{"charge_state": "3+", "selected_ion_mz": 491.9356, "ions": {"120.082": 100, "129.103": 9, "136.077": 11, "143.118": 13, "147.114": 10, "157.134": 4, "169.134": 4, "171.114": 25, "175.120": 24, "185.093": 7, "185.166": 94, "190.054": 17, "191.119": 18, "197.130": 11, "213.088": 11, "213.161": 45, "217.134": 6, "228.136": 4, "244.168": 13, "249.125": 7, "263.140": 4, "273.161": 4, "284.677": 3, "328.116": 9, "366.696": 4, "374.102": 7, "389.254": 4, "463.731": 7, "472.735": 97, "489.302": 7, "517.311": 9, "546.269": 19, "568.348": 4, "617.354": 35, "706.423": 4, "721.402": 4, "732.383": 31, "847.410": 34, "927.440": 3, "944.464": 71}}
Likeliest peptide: VIVAFPDDGAWKR
Est. probability: 99%
Other candidates: nothing close
Modified residues: none
Formula: C69H104N18O18
Precursor mass error: +5.0 ppm
Bond coverage: 7 of 12
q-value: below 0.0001
Precursor neutral mass: 1472.785 Da
Peak assignments: 120.082 imm F, 472.735 y8++, 185.166 a2+, 944.464 y8+, 213.161 b2+, 617.354 y5+, 847.410 y7+, 732.383 y6+, 171.114 int(VA), 175.120 y1+, 546.269 y9++, 143.118 int(VA-CO), 213.088 int(PD), 328.116 int(PDD), 463.731 y8-H2O++, 185.093 int(PD-CO), 366.696 y6++, 927.440 y8-NH3+

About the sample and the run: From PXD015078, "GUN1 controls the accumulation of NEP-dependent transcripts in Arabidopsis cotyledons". Origin (species): Arabidopsis thaliana. Conditions of this sample: strain: Col-0; genotype: wild type; material: seedlings (cotyledons); treatment: lincomycin; time: 6 days after sowing; extract: soluble protein fraction. The digestion used trypsin. Acquisition instrument: Q Exactive.